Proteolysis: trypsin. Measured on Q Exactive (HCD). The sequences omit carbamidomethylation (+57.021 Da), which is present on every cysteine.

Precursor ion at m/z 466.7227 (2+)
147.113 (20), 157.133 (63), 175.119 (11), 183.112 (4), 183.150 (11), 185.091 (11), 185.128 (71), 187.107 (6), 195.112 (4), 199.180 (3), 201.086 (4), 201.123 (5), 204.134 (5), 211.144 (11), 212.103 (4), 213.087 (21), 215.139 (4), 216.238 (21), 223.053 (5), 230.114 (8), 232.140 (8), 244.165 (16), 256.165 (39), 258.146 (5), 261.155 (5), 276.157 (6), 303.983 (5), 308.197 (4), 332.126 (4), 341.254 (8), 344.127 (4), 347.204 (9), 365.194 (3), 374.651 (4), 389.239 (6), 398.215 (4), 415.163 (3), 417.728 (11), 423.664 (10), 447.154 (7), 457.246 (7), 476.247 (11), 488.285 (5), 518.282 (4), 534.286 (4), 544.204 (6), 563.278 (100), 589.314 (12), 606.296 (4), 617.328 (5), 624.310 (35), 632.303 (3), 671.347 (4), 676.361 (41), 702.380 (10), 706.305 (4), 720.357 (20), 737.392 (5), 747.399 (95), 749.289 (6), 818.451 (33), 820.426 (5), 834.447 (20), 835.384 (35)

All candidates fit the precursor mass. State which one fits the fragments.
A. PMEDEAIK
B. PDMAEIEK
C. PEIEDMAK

PDMAEIEK, option B. Match counts for b and y ions: 2 for A, 11 for B and 2 for C.

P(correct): 99%
Assigned peaks: y1 147.113 | a2 185.091 | b2 213.087 | y2-H2O 258.146 | y2 276.157 | b3 344.127 | y3 389.239 | b4 415.163 | y4 518.282 | b5 544.204 | y5 589.314 | y6 720.357 | y7 835.384